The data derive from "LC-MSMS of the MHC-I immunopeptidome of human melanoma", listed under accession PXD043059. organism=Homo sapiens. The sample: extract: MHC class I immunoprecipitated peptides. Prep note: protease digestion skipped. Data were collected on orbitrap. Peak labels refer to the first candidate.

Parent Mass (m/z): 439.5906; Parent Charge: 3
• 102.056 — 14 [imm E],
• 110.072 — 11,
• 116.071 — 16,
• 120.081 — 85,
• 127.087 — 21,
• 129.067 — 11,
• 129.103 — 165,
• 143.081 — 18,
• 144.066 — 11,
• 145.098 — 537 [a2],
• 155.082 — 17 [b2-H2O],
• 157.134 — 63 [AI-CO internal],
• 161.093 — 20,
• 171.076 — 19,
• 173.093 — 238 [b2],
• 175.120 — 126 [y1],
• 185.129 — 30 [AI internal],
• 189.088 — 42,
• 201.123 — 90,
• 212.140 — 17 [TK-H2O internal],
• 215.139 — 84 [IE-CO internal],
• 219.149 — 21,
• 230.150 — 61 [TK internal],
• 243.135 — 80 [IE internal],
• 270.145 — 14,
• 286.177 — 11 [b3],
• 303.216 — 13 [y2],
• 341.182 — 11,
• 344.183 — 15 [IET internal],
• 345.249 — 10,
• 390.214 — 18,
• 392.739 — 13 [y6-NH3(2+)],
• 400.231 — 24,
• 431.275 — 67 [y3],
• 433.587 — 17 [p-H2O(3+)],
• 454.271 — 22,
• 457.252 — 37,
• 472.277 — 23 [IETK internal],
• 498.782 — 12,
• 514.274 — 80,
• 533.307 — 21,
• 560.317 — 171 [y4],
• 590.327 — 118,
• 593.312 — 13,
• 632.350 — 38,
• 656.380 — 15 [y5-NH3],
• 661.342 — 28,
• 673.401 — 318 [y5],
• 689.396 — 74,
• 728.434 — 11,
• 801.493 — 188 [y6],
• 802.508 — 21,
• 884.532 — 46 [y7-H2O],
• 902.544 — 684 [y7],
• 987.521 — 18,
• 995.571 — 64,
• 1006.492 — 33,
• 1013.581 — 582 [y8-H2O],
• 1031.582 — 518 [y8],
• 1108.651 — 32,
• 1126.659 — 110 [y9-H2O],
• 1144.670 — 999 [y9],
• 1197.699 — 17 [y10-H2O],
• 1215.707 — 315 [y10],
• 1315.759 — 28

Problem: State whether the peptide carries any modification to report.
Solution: Modifications to report: none.

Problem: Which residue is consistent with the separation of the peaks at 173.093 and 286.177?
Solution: Observed 113.084, residue mass 113.084, matched to leucine or isoleucine (L/I).

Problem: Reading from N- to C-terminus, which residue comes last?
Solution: Arginine, written R.

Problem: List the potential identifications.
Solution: TAIETKLEQKR 0.99

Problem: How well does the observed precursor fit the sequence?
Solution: With a calculated m/z of 439.5893, the error comes to +3.0 ppm.

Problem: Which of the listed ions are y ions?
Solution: y1, y2, y3, y4, y5, y6, y7, y8, y9 and y10.

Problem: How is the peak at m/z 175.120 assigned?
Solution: m/z 175.120 is due to y1, that is, the last residue (R), charge 1+.

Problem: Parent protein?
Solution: Structural maintenance of chromosomes protein 1A (SMC1A, Q14683), residues 913 to 923.